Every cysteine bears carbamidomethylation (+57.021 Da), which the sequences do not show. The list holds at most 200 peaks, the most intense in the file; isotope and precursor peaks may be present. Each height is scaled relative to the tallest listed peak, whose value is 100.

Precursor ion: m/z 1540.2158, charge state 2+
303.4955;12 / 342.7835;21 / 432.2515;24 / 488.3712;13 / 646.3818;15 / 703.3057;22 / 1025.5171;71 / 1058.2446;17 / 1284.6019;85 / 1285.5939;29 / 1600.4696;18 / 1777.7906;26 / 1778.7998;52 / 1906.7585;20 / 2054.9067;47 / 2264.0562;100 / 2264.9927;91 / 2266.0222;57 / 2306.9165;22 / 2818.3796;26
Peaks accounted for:
432.2515: y4
646.3818: y6
1025.5171: y9
1284.6019: y12
1777.7906: y16
2264.0562: y20
703.3057: b7
2054.9067: b19
1778.7998: b16-NH3
Match: DNVAGVM(ox)LPIFESYQDGSDSYELTGLSR (prob. 90%)
Modifications: oxidation on M7 | Mass error: +1.4 ppm | Matched intensity: 57% | Backbone bonds with an ion: 7 of 27 | Protein: ATPeV1D (MEDL_53094, A0A8S3UEZ0) | Protein positions: 99-126 | Stretches of unproven order: D1-M7, P9-E12, S13-D16, G17-D19, S20-E22, L23-T24, G25-R28

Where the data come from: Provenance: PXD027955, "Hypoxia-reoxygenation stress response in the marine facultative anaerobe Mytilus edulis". Species: Mytilus edulis. Sample details: material: digestive gland mitochondria; extract: phosphoprotein enrichment; treatment: hypoxia-reoxygenation (10 min anoxia, 15 min reoxygenation). The proteins had been digested by trypsin. Instrument for these spectra: Q Exactive.